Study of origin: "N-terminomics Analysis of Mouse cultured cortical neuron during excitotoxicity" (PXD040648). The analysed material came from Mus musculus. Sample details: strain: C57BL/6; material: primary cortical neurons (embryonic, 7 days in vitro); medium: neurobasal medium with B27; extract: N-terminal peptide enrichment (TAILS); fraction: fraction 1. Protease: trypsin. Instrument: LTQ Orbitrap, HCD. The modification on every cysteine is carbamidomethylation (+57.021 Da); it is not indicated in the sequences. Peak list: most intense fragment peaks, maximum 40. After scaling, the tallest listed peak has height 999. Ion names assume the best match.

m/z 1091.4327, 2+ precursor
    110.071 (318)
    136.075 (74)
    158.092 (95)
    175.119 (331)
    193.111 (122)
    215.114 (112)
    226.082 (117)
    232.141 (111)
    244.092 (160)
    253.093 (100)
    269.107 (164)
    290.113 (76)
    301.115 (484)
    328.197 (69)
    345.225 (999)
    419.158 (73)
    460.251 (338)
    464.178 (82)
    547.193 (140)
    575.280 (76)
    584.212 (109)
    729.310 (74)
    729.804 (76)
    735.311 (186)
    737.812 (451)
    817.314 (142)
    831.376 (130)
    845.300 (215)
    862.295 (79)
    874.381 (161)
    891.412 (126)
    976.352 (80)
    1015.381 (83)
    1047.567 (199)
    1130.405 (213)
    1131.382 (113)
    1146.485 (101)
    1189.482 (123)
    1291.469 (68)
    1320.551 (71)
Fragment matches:
y1 175.119
y2 232.141
y3 345.225
y4 460.251
y5 575.280
y7 891.412
y12 2+ 737.812
b2 244.092
b3 301.115
b4 464.178
b7 845.300
b8 976.352
y1-NH3 158.092
y2-NH3 215.114
y3-NH3 328.197
y7-NH3 874.381
y10-NH3 1189.482
b2-H2O 226.082
a7 817.314
int. DH 253.093
int. HM 269.107
int. DCRD 547.193
immonium H 110.071
immonium Y 136.075
Peptide: [+42.0106]-SNGYEDHMAEDCRDDIGR, 99%
Modifications: acetylation on the N-terminus
Monoisotopic mass: 2180.8487 Da
Precursor mass error: +1.0 ppm
Cleavages seen: 12 of 17
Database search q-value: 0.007
Measured neutral mass: 2180.851 Da